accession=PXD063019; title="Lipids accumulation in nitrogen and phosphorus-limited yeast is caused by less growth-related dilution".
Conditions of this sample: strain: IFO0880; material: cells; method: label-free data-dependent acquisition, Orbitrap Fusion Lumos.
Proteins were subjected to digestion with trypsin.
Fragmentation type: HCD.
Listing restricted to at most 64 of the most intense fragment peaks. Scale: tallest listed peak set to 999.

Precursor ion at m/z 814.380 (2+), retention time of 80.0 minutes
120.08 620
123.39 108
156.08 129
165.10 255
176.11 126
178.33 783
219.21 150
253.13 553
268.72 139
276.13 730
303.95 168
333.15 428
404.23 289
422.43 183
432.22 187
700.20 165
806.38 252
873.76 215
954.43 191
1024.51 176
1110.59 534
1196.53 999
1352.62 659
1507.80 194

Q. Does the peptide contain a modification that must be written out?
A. No modifications to list.

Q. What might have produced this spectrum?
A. FQGVDGAFFGTTFPH
P(correct): 99%

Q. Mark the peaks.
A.
156.08	y1 +H
253.13	y2 +P
806.38	y7
1196.53	y11
1352.62	y13 +GV
276.13	b2 +FQ
333.15	b3 +G
432.22	b4 +V
120.08	imm F

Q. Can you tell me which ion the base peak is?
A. That's y11 at m/z 1196.53, in other words the last 11 residues (DGAFFGTTFPH), charge 1+.

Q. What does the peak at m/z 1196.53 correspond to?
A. The signal at m/z 1196.53 corresponds to y11, namely the last 11 residues (DGAFFGTTFPH), charge 1+.

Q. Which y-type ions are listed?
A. y1, y2, y7, y11 and y13.

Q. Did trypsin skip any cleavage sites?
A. Missed cleavages: none.